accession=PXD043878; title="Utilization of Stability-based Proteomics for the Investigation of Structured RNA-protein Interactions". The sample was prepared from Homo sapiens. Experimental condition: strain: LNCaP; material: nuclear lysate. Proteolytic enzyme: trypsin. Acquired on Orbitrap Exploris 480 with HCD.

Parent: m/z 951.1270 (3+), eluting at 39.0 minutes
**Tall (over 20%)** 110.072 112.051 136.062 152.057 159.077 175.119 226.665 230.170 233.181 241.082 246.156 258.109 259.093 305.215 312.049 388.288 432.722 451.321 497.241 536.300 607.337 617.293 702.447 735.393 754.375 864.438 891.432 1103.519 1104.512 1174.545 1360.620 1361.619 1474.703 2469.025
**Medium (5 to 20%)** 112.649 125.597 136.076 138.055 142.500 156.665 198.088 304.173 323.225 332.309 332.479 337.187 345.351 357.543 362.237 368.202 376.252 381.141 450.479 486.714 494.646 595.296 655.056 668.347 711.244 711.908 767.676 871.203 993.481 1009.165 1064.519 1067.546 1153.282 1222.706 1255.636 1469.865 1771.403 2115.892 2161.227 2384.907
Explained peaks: {"175.119": "y1", "754.375": "y6", "891.432": "y7", "1103.519": "y9", "1174.545": "y10", "1360.620": "y12", "362.237": "b1", "536.300": "b3", "607.337": "b4", "735.393": "b5", "864.438": "b6", "993.481": "b7", "1064.519": "b8", "258.109": "GEA internal", "110.072": "immonium H", "136.076": "immonium Y", "305.215": "intact tag", "1361.619": "y12 iso1"}
First choice: (+304.21)-GSSAQEEASGVALGEAPDHSYESLR - high, 99%
Mods: a TMTpro tag on the N-terminus
Elemental formula: C113[13C]7H188N32[15N]2O46
Calculated monoisotopic mass: 2850.3592 Da
Mass error: -0.0 ppm
Matched intensity: 38%
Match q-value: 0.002
From protein: Delta(3,5)-Delta(2,4)-dienoyl-CoA isomerase, mitochondrial (ECH1, Q13011)
Measured neutral mass: 2850.359 Da
Stretches of unproven order: S9-L13, G14-E15, P17-D18, S20-L24